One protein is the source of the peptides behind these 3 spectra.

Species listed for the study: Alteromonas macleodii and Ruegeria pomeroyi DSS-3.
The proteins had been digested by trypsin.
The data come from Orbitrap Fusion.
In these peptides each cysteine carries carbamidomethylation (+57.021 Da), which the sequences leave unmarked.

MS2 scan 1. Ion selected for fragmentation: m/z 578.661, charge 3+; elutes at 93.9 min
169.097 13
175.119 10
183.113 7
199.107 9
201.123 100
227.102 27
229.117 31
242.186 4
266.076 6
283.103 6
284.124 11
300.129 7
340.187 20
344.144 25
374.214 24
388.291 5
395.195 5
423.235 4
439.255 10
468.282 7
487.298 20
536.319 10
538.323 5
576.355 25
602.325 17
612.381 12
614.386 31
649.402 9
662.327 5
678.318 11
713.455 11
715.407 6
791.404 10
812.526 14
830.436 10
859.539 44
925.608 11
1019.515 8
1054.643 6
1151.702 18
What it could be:
1. DLDAPAPEIVVPELKK (prob. 99%)
Marked peaks:
169.097	int AP
199.107	int PE-CO
201.123	a2+
227.102	int PE
229.117	b2+
242.186	int LK
284.124	int DAP
340.187	int PEI
344.144	b3+
388.291	y3+
439.255	int PEIV
468.282	int PELK
538.323	int PEIVV
576.355	y10++
614.386	y5+
713.455	y6+
812.526	y7+
925.608	y8+
1054.643	y9+
1151.702	y10+

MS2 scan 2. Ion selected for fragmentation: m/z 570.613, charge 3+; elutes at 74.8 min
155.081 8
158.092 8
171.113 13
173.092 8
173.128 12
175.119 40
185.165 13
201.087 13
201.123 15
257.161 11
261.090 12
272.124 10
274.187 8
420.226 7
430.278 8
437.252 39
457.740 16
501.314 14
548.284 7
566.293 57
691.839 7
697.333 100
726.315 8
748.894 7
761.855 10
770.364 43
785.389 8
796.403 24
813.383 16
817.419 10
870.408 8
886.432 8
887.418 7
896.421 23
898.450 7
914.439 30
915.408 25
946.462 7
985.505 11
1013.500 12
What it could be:
1. GLNQRDETVMEYVR (prob. 99%)
Marked peaks:
158.092	y1-NH3+
171.113	b2+
173.128	int TV-CO
175.119	y1+
201.123	int TV
257.161	a3+
261.090	int ME
274.187	y2+
420.226	y3-NH3+
437.252	y3+
548.284	y4-H2O+
566.293	y4+
697.333	y5+
761.855	y12-NH3++
770.364	y12++
785.389	a7+
796.403	y6+
813.383	b7+
886.432	a8+
896.421	b8-H2O+
914.439	b8+
985.505	a9+
1013.500	b9+

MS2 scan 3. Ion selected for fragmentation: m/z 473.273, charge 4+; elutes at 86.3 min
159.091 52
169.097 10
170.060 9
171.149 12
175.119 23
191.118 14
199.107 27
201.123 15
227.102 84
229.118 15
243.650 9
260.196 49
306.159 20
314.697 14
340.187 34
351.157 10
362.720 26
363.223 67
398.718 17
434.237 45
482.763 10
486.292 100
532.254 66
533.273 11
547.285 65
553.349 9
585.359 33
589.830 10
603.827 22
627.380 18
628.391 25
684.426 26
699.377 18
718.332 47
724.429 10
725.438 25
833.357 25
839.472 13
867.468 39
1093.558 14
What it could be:
1. KRDLDAPAPEIVVPELK (prob. 99%)
Marked peaks:
169.097	int AP
199.107	int PE-CO
201.123	int DL-CO
227.102	int PE
229.118	int DL
243.650	y4++
260.196	y2+
306.159	b5-NH3++
340.187	int PEI
398.718	b7++
434.237	b8++
482.763	b9++
486.292	y4+
547.285	b10++
585.359	y5+
603.827	b11++
684.426	y6+
699.377	b6+
839.472	a8+
867.468	b8+
1093.558	b10+

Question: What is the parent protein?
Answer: Uncharacterized protein (SPO0355, Q5LXD5, Ruegeria pomeroyi).

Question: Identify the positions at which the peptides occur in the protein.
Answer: GLNQRDETVMEYVR (130-143), KRDLDAPAPEIVVPELK (149-165), DLDAPAPEIVVPELKK (151-166).

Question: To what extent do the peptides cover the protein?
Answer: They cover 32 of 342 residues (9%).